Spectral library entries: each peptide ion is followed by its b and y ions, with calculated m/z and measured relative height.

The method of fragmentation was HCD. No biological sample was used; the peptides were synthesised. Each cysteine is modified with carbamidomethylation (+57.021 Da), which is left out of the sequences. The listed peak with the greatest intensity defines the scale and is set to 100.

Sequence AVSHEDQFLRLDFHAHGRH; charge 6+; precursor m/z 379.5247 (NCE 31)
-----
156.077 ... 86 = y_1
171.113 ... 11 = b_2
185.103 ... 11 = y_3²⁺
198.106 ... 2 = b_4²⁺
238.790 ... 12 = y_6³⁺
253.633 ... 50 = y_4²⁺
287.812 ... 30 = y_7³⁺
289.151 ... 69 = y_5²⁺
312.178 ... 2 = y_2
357.681 ... 46 = y_6²⁺
369.199 ... 100 = y_3
415.883 ... 16 = y_10³⁺
431.215 ... 40 = y_7²⁺
453.578 ... 44 = y_11³⁺
471.237 ... 5 = b_12³⁺
488.728 ... 4 = y_8²⁺
502.601 ... 15 = y_12³⁺
506.258 ... 79 = y_4
545.271 ... 10 = y_9²⁺
577.295 ... 66 = y_5
583.629 ... 5 = y_14³⁺
626.643 ... 18 = y_15³⁺
654.319 ... 2 = b_17³⁺
672.330 ... 5 = y_16³⁺
714.354 ... 6 = y_6
753.397 ... 4 = y_12²⁺
861.423 ... 4 = y_7
-----

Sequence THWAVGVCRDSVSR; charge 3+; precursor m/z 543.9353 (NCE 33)
-----
175.119 ... 6 = y_1
239.114 ... 31 = b_2
425.193 ... 6 = b_3
448.251 ... 5 = y_4
496.230 ... 1 = b_4
518.254 ... 6 = y_9²⁺
534.264 ... 1 = b_9²⁺
563.278 ... 2 = y_5
567.788 ... 8 = y_10²⁺
603.306 ... 34 = y_11²⁺
696.346 ... 100 = y_12²⁺
-----

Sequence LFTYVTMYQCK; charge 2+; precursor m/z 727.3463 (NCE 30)
-----
147.113 ... 6 = y_1
261.160 ... 50 = b_2
307.143 ... 27 = y_2
362.207 ... 27 = b_3
435.202 ... 17 = y_3
525.271 ... 2 = b_4
598.265 ... 36 = y_4
624.339 ... 1 = b_5
729.306 ... 28 = y_5
830.354 ... 100 = y_6
929.422 ... 69 = y_7
1092.485 ... 42 = y_8
1193.533 ... 67 = y_9
1340.601 ... 7 = y_10
-----

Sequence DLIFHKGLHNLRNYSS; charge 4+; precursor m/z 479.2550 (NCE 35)
-----
106.050 ... 100 = y_1
193.082 ... 31 = y_2
229.118 ... 84 = b_2
342.202 ... 14 = b_3
406.227 ... 3 = b_7²⁺
430.244 ... 2 = b_11³⁺
475.916 ... 63 = y_12³⁺
482.277 ... 6 = b_12³⁺
489.271 ... 42 = b_4
495.741 ... 18 = y_8²⁺
520.292 ... 26 = b_13³⁺
524.939 ... 84 = y_13³⁺
531.298 ... 11 = b_9²⁺
562.634 ... 99 = y_14³⁺
574.646 ... 13 = b_14³⁺
580.794 ... 19 = y_10²⁺
588.320 ... 5 = b_10²⁺
600.329 ... 9 = y_15³⁺
603.657 ... 7 = b_15³⁺
626.289 ... 19 = y_5
644.841 ... 65 = y_11²⁺
713.371 ... 86 = y_12²⁺
739.373 ... 20 = y_6
779.934 ... 8 = b_13²⁺
786.905 ... 41 = y_13²⁺
853.416 ... 27 = y_7
861.465 ... 4 = b_14²⁺
990.475 ... 5 = y_8
1160.581 ... 8 = y_10
1288.676 ... 3 = y_11
-----

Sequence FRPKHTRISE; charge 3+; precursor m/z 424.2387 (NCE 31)
-----
148.060 ... 47 = y_1
235.092 ... 9 = y_2
304.177 ... 31 = b_2
371.696 ... 68 = y_6²⁺
462.270 ... 12 = b_7²⁺
504.278 ... 11 = y_4
529.325 ... 54 = b_4
562.320 ... 15 = y_9²⁺
605.325 ... 100 = y_5
742.384 ... 22 = y_6
-----

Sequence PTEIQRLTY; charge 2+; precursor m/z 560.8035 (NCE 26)
-----
182.081 ... 16 = y_1
199.108 ... 37 = b_2
283.129 ... 17 = y_2
328.150 ... 24 = b_3
363.201 ... 9 = b_6²⁺
419.743 ... 14 = b_7²⁺
441.234 ... 11 = b_4
470.267 ... 48 = b_8²⁺
512.277 ... 3 = y_8²⁺
552.314 ... 26 = y_4
569.293 ... 5 = b_5
680.373 ... 40 = y_5
725.394 ... 6 = b_6
793.457 ... 49 = y_6
838.478 ... 13 = b_7
922.499 ... 100 = y_7
939.526 ... 9 = b_8
1023.547 ... 95 = y_8
-----